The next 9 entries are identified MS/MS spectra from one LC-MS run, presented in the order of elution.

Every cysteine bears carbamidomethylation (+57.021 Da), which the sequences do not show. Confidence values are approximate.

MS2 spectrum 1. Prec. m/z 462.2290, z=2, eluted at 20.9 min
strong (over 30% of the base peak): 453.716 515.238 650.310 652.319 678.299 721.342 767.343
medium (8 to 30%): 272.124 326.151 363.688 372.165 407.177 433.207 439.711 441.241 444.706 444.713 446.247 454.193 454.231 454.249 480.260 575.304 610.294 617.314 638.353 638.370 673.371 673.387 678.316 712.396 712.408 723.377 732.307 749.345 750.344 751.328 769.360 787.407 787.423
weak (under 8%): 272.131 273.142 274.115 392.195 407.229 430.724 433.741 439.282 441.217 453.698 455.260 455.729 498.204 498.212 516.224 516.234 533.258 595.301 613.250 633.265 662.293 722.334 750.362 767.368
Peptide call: RDWGYAR
Match probability: 0.95
PTMs: none; Chemical formula: C41H58N14O11; Source protein: GDP-mannose 4,6-dehydratase (gmd, A0ABY6HZN3); Precursor neutral mass: 922.443 Da
Assignments:
m/z 453.716: prec-NH3²⁺
m/z 652.319: y5
m/z 678.299: b5
m/z 767.343: y6
m/z 721.342: a6
m/z 515.238: b4
m/z 732.307: b6-NH3
m/z 749.345: b6
m/z 498.212: b4-NH3
m/z 392.195: y3-NH3
m/z 272.131: b2

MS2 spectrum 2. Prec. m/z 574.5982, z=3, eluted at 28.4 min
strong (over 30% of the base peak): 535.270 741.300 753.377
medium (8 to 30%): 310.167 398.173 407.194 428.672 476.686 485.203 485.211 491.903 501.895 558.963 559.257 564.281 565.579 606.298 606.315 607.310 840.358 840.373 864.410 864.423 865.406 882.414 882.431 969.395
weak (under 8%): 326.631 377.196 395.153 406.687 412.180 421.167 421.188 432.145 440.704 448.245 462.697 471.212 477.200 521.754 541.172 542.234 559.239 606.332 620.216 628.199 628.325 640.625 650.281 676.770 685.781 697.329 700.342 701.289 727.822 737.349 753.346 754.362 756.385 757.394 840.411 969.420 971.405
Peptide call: ISHCENVEFASDVSK
Match probability: 0.90
PTMs: only the fixed ones; Chemical formula: C72H112N20O27S; Source protein: Uncharacterized protein (NEF87_000650, A0ABY6HLI5); Precursor neutral mass: 1720.773 Da
Assignments:
m/z 753.377: y7
m/z 741.300: b6
m/z 535.270: y5
m/z 606.315: y6
m/z 865.406: y8-NH3
m/z 840.373: b7
m/z 882.414: y8
m/z 864.410: y8-H2O
m/z 476.686: b8-NH3²⁺
m/z 485.211: b8²⁺
m/z 969.420: b8
m/z 448.245: y4
m/z 377.196: y7²⁺
m/z 412.180: b7-NH3²⁺

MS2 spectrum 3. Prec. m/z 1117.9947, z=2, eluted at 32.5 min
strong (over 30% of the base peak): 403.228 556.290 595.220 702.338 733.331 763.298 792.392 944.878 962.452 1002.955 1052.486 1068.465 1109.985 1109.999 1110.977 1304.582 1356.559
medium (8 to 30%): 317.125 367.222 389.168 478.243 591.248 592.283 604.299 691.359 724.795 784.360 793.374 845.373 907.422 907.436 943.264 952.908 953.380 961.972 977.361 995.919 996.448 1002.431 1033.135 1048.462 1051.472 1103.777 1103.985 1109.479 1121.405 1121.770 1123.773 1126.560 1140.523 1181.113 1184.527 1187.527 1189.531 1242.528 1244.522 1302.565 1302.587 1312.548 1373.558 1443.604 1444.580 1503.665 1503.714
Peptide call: VGCIAMTEANHGSDTVNMEAK
Match probability: 0.90
PTMs: only the fixed ones; Chemical formula: C89H147N27O34S3; Source protein: Crotonobetainyl-CoA reductase (NEF87_000713, A0ABY6HLN8); Precursor neutral mass: 2233.975 Da
Assignments:
m/z 792.392: y7
m/z 1068.465: y20²⁺
m/z 1356.559: y13-NH3
m/z 733.331: b7
m/z 1443.604: b14
m/z 1109.479: prec-NH3²⁺
m/z 907.422: y8
m/z 1302.565: y12
m/z 317.125: b3
m/z 592.283: y5
m/z 1184.527: b11
m/z 1051.472: y10

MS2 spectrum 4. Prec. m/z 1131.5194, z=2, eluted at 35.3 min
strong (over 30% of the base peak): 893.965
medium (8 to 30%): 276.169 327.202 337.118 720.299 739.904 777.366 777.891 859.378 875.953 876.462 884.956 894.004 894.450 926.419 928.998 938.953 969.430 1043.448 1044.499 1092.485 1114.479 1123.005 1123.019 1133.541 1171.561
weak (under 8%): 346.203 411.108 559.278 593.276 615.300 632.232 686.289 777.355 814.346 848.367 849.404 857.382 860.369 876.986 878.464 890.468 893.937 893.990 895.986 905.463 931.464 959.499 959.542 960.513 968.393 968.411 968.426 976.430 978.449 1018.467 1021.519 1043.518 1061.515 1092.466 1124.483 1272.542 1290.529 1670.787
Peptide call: NIVSNSDELAQDGAAGQDMAQK
Match probability: 0.90
PTMs: none; Chemical formula: C90H148N28O38S; Source protein: Methyl-accepting chemotaxis protein (NEF87_001963, A0ABY6HQQ4); Precursor neutral mass: 2261.024 Da
Assignments:
m/z 1123.005: prec-NH3²⁺
m/z 859.378: b8
m/z 327.202: b3
m/z 1171.561: b11
m/z 346.203: y3
m/z 968.426: y19²⁺
m/z 615.300: b6
m/z 1272.542: y13-H2O
m/z 1670.787: b17
m/z 1043.518: b10
m/z 777.355: y7

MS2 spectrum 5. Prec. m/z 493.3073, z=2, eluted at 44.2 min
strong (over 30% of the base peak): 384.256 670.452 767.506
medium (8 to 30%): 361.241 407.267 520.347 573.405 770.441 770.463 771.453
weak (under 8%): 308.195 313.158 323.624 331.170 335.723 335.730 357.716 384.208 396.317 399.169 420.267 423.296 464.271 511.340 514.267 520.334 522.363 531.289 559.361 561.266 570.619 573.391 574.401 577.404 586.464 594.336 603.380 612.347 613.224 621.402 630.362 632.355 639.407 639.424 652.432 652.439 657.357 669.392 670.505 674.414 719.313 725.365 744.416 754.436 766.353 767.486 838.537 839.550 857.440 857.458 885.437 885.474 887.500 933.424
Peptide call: FAPPLVITK
Match probability: 0.99
PTMs: none; Chemical formula: C49H80N10O11; Source protein: ornithine aminotransferase (NEF87_004673, A0ABY6HXY3); Precursor neutral mass: 984.600 Da
Assignments:
m/z 767.506: y7
m/z 384.256: y7²⁺
m/z 670.452: y6
m/z 520.347: PPLVI internal
m/z 407.267: PPLV internal
m/z 361.241: y3
m/z 335.730: y6²⁺
m/z 308.195: PPL internal
m/z 652.439: y6-H2O
m/z 423.296: PLVI internal
m/z 621.402: PPLVIT internal
m/z 838.537: y8

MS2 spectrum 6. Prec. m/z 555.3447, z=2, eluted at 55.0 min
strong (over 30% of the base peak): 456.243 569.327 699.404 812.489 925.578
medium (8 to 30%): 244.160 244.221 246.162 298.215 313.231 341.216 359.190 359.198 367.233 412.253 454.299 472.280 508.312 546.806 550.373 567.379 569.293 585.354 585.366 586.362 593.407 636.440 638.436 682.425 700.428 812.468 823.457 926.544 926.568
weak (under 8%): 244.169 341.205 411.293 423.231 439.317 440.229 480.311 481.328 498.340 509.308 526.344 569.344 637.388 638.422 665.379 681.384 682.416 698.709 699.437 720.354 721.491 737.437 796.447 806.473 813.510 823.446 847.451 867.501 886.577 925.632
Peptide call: ALILNIIDPK
Match probability: 0.99
PTMs: none; Chemical formula: C52H92N12O14; Source protein: AAA+ ATPase domain-containing protein (NEF87_003877, A0ABY6HXK8); Precursor neutral mass: 1108.675 Da
Assignments:
m/z 699.404: y6
m/z 925.578: y8
m/z 812.489: y7
m/z 456.243: NIID internal
m/z 359.190: y3
m/z 585.366: y5
m/z 508.312: b5-NH3
m/z 472.280: y4
m/z 298.215: b3
m/z 341.205: y6-H2O²⁺
m/z 638.422: b6
m/z 681.384: y6-H2O
m/z 244.169: y2
m/z 411.293: b4

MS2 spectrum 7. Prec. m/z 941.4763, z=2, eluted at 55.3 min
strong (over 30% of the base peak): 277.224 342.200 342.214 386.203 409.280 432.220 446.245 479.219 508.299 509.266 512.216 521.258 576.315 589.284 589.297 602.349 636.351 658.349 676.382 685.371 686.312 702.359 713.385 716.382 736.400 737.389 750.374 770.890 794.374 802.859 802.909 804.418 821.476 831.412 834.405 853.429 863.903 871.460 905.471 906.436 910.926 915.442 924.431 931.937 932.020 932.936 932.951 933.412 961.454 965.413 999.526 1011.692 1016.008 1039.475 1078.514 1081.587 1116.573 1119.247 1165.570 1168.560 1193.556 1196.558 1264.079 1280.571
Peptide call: IEVIFSDIDDTISTEGK
Match probability: 0.90
PTMs: none; Chemical formula: C82H132N18O32; Source protein: Mannosyl-3-phosphoglycerate phosphatase (NEF87_001370, A0ABY6HNJ7); Precursor neutral mass: 1880.938 Da
Assignments:
m/z 1280.571: y12
m/z 342.200: b3
m/z 1078.514: y10
m/z 932.951: prec-NH3²⁺
m/z 1193.556: y11
m/z 804.418: b7
m/z 521.258: y5
m/z 602.349: b5

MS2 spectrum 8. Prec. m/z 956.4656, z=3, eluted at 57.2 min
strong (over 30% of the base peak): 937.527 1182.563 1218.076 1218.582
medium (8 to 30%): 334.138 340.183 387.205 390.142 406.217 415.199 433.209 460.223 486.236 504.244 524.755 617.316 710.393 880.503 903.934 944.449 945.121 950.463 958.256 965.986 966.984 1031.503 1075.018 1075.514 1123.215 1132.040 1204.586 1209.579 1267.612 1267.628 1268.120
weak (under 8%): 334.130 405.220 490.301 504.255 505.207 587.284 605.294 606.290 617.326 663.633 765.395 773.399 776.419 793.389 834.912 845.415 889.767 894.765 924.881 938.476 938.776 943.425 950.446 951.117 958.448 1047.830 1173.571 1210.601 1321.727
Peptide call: EGFVATNSMGDITTYDDIGGLGEVIHR
Match probability: 0.90
PTMs: none; Chemical formula: C123H191N33O44S; Source protein: VCP-like ATPase (NEF87_005018, A0ABY6HYW3); Precursor neutral mass: 2866.375 Da
Assignments:
m/z 1218.582: y23²⁺ M+1
m/z 1218.076: y23²⁺
m/z 1182.563: y22²⁺
m/z 937.527: y9
m/z 1132.040: y21²⁺
m/z 1268.120: y24²⁺ M+1
m/z 334.138: b3
m/z 486.236: b5-H2O
m/z 710.393: y6
m/z 415.199: b4-H2O
m/z 965.986: y18²⁺
m/z 433.209: b4
m/z 504.244: b5
m/z 1209.579: y23-NH3²⁺
m/z 1031.503: y19²⁺
m/z 880.503: y8
m/z 1075.018: y20²⁺
m/z 1267.612: y24²⁺
m/z 845.415: y24³⁺
m/z 1173.571: y22-H2O²⁺
m/z 587.284: b6-H2O
m/z 950.446: prec-H2O³⁺
m/z 605.294: b6

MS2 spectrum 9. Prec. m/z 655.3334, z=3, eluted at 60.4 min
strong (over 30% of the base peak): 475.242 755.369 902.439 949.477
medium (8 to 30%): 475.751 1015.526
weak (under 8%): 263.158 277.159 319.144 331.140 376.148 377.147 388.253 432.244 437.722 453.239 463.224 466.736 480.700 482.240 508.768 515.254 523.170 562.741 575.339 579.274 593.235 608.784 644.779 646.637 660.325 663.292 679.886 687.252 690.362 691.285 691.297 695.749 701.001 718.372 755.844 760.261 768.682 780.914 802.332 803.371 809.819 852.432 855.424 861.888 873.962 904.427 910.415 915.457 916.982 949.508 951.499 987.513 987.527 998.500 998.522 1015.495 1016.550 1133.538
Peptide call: RADPLSDFIPYDWQIK
Match probability: 0.90
PTMs: none; Chemical formula: C92H134N22O26; Source protein: dTDP-4-dehydrorhamnose 3,5-epimerase (NEF87_004329, A0ABY6I012); Precursor neutral mass: 1962.978 Da
Assignments:
m/z 949.477: y7
m/z 902.439: b8
m/z 755.369: b7
m/z 475.242: y7²⁺
m/z 1015.526: b9
m/z 803.371: PYDWQI internal
m/z 277.159: b5²⁺
m/z 388.253: y3
m/z 998.500: b9-NH3
m/z 593.235: YDWQ internal
m/z 987.527: a9
m/z 466.736: y7-NH3²⁺
m/z 852.432: y6
m/z 376.148: PYD internal

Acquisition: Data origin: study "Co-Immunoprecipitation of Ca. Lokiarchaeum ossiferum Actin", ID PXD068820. Material from Candidatus Lokiarchaeum ossiferum was analysed. Sample conditions: material: formaldehyde-crosslinked cell lysate; treatment: IgG beads (control); extract: immunoprecipitation, on-bead digest. Proteins were cut into peptides with trypsin. Instrument: timsTOF HT.